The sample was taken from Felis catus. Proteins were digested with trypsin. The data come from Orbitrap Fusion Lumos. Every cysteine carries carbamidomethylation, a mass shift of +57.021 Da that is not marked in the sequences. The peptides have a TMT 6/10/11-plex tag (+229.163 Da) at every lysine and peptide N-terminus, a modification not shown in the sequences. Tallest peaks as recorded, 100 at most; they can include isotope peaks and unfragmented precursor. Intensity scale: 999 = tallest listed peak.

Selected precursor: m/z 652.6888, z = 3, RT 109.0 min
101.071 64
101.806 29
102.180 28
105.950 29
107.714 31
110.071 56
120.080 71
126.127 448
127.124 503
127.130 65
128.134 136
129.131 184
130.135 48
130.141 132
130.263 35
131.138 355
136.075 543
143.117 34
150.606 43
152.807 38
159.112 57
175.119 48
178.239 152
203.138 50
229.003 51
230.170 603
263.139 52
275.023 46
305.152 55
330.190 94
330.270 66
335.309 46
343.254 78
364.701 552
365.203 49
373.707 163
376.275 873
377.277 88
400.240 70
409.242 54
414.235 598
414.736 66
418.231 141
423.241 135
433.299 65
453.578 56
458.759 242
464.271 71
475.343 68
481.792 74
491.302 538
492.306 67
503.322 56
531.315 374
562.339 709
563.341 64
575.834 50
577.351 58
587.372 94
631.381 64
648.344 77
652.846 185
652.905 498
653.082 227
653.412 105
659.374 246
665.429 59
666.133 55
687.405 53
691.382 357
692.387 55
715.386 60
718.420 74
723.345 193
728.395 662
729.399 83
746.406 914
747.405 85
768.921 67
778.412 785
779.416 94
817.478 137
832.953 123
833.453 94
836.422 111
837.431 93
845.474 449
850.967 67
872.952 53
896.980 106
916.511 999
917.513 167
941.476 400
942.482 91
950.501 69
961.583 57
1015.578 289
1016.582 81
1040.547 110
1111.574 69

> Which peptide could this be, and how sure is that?
MGIQSVAVYSEADK [almost certain, 99%]

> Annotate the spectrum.
ion	m/z
immonium Q	101.071
reporter ion	126.127
reporter ion	127.124
reporter ion	127.130
reporter ion	128.134
reporter ion	129.131
reporter ion	130.135
reporter ion	130.141
reporter ion	131.138
immonium Y	136.075
cleaved tag	230.170
internal VY	263.139
y1	376.275
y1 M+1	377.277
b2	418.231
y2	491.302
y2 M+1	492.306
a3	503.322
b3	531.315
y3	562.339
y3 M+1	563.341
a4	631.381
b4	659.374
y4	691.382
y4 M+1	692.387
b5-H2O	728.395
b5-H2O M+1	729.399
b5	746.406
b5 M+1	747.405
y5	778.412
y5 M+1	779.416
a6	817.478
b6	845.474
b7	916.511
b7 M+1	917.513
y6	941.476
y6 M+1	942.482
b8	1015.578
b8 M+1	1016.582
y7	1040.547
y8	1111.574

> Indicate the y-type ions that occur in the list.
y1, y2, y3, y4, y5, y6, y7 and y8.

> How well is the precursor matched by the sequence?
The m/z calculates to 652.6886, so the error is +0.3 ppm.